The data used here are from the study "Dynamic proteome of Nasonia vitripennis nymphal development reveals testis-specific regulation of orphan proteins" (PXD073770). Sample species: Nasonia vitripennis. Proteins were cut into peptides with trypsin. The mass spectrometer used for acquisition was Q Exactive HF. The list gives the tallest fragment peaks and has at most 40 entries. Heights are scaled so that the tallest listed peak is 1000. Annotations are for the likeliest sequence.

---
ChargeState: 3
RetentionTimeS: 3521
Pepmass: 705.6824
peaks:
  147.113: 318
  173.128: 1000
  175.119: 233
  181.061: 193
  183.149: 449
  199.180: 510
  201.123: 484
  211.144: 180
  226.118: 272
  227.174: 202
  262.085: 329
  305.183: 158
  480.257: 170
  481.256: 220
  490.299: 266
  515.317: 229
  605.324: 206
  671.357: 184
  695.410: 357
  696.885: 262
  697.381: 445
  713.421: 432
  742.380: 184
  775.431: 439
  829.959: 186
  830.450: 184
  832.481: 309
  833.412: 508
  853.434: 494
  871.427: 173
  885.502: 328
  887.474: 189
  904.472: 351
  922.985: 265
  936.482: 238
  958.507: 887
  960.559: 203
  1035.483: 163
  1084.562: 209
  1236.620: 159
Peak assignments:
147.11  y1 +K
832.48  y8
201.12  y2-NH3
713.42  y7-H2O
Shortlist:
- AVNEEGESEPLQTDTAILAK - 0.60
Probably co-isolated: SLAADDRLIEKEGIDTLTR, charge 3, m/z 706.05; its peaks: y1 175.12, y4 490.30, y5 605.32, y7 775.43, y8 904.47, b10 1084.56